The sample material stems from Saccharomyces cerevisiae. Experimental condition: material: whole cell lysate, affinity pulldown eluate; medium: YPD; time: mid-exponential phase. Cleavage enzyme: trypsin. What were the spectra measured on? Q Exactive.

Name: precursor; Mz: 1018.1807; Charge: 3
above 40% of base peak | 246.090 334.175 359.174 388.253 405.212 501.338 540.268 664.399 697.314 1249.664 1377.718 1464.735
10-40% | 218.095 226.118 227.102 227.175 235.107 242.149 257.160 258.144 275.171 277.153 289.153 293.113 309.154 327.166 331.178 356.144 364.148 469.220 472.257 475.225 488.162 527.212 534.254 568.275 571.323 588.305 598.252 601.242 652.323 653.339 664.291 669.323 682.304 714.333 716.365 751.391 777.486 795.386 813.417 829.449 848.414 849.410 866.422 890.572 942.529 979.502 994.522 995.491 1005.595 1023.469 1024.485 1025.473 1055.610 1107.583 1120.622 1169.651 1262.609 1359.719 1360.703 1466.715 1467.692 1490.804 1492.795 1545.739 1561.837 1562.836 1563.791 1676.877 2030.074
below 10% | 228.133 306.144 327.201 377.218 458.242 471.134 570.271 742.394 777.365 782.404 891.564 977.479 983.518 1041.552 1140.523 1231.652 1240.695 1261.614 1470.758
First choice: AVYAYEPQTPEELAIQEDDLLYLLQK
Posterior probability: 0.99
Formula: C140H214N30O46 | Precursor error: -4.1 ppm | Share of listed intensity explained: 49% | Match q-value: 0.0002 | Protein match: Actin cytoskeleton-regulatory complex protein SLA1 (SLA1, P32790) | Measured neutral mass: 3051.520 Da | Residues whose order the peaks leave open: A1-Y3, P7-T9, P10-L13, Q25-K26
Fragment assignments: [(257.160, "y2-H2O"), (258.144, "y2-NH3"), (275.171, "y2"), (309.154, "internal PQT-H2O"), (327.166, "internal PQT"), (334.175, "b3"), (356.144, "internal PEE"), (364.148, "internal AYE"), (377.218, "a4"), (388.253, "y3"), (405.212, "b4"), (488.162, "internal QEDD"), (501.338, "y4"), (527.212, "internal YAYE"), (540.268, "internal PEELA"), (568.275, "b5"), (664.399, "y5"), (669.323, "a6"), (682.304, "internal PQTPEE"), (697.314, "b6"), (777.486, "y6"), (829.449, "y14-NH3++"), (890.572, "y7"), (1005.595, "y8"), (1023.469, "b9"), (1120.622, "y9"), (1231.652, "y10-H2O"), (1249.664, "y10"), (1359.719, "y11-H2O"), (1360.703, "y11-NH3"), (1377.718, "y11"), (1490.804, "y12"), (1561.837, "y13"), (1562.836, "y13 M+1"), (2030.074, "y17")]